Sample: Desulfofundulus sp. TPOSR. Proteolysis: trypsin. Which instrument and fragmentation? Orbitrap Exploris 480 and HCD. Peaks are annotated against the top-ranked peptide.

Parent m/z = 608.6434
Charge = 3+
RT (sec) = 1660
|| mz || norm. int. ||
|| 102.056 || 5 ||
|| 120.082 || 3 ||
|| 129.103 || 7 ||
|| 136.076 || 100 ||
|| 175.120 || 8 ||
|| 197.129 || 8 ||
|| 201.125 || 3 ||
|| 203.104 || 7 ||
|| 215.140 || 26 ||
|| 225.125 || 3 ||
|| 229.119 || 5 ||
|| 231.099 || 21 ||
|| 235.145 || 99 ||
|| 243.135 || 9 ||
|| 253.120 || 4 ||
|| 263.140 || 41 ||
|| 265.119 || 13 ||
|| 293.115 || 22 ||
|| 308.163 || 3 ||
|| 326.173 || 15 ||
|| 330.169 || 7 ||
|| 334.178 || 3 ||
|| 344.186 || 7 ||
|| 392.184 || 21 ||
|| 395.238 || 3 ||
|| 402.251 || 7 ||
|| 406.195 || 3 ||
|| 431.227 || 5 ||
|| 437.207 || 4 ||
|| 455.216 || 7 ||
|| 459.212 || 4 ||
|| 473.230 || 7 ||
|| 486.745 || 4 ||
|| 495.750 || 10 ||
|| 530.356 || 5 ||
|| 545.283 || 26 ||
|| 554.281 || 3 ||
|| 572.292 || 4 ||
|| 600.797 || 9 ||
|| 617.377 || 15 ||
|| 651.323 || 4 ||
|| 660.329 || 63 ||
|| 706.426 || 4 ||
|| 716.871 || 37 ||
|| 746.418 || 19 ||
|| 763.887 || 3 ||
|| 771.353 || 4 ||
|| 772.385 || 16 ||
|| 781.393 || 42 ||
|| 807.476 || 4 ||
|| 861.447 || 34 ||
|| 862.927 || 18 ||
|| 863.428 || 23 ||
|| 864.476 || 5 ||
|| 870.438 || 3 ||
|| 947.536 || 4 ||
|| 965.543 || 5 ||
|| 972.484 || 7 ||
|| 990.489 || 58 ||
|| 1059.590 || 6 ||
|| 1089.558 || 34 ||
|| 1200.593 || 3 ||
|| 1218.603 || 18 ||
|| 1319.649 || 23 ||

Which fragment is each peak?
175.120 = y1+; 402.251 = y3+; 617.377 = y5+; 746.418 = y6+; 861.447 = y7+; 431.227 = y7++; 990.489 = y8+; 495.750 = y8++; 1089.558 = y9+; 545.283 = y9++; 1218.603 = y10+; 406.195 = b3+; 972.484 = y8-H2O+; 486.745 = y8-H2O++; 1200.593 = y10-H2O+; 600.797 = y10-H2O++; 330.169 = EIS internal; 459.212 = EISE internal; 102.056 = immonium E; 136.076 = immonium Y

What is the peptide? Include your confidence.
IYEISEVEDESKNLR - 0.98